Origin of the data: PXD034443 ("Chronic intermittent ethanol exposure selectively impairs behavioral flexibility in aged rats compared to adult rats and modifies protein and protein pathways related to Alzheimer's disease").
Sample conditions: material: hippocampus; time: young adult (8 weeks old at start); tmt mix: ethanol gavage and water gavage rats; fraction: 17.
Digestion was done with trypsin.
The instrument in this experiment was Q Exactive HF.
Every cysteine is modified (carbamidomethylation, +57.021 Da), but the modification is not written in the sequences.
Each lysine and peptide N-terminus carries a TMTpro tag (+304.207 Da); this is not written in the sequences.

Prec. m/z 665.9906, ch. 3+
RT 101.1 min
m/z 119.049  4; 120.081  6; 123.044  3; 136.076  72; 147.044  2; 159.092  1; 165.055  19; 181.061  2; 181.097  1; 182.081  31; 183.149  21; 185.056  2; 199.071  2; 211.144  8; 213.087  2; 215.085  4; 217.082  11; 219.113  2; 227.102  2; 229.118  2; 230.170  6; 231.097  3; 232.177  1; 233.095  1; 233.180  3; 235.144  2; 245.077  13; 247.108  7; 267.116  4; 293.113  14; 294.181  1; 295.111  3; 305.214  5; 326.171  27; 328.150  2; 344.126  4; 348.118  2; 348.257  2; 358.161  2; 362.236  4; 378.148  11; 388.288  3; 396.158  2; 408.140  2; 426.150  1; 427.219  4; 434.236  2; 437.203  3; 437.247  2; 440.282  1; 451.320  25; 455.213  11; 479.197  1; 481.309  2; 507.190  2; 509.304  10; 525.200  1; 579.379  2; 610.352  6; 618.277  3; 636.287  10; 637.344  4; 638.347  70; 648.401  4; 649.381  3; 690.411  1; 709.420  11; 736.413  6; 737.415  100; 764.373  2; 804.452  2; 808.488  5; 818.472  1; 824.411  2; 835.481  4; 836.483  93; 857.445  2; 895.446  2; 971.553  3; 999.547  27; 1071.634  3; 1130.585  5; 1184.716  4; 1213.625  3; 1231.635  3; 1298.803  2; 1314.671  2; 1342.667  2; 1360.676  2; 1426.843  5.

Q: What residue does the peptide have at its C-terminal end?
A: Tyrosine (Y)

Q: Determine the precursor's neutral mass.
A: 1994.950 Da. Working: subtract the proton mass 1.00728 from the m/z, then multiply by 3.

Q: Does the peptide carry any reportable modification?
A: Nope.

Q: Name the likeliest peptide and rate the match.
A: GFEVVYMTEPIDEY
Posterior probability: 99%
Also possible: none found

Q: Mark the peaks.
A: 120.081 F immonium; 136.076 Y immonium; 182.081 y1; 183.149 int(PI-CO); 211.144 int(PI); 213.087 int(TE-H2O); 215.085 int(MT-H2O); 217.082 int(DE-CO); 227.102 int(EP); 229.118 int(EV); 231.097 int(TE); 233.095 int(MT); 245.077 int(DE); 267.116 int(YM-CO); 293.113 y2-H2O; 295.111 int(YM); 305.214 cleaved tag; 326.171 int(PID); 328.150 int(TEP); 358.161 int(IDE); 362.236 b1; 378.148 int(YMT-H2O); 396.158 int(YMT); 408.140 y3-H2O; 426.150 y3; 455.213 int(EPID); 481.309 a2; 509.304 b2; 525.200 int(YMTE); 610.352 a3; 618.277 y5-H2O; 636.287 y5; 638.347 b3; 709.420 a4; 737.415 b4; 808.488 a5; 818.472 b5-H2O; 836.483 b5; 971.553 a6; 999.547 b6; 1130.585 b7; 1213.625 b8-H2O; 1231.635 b8; 1342.667 b9-H2O; 1360.676 b9

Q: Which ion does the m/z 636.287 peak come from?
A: Ion: y5. m/z: 636.287. Corresponds to the last 5 residues (PIDEY), charge 1+.

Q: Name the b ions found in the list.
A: b1, b2, b3, b4, b5, b6, b7, b8 and b9.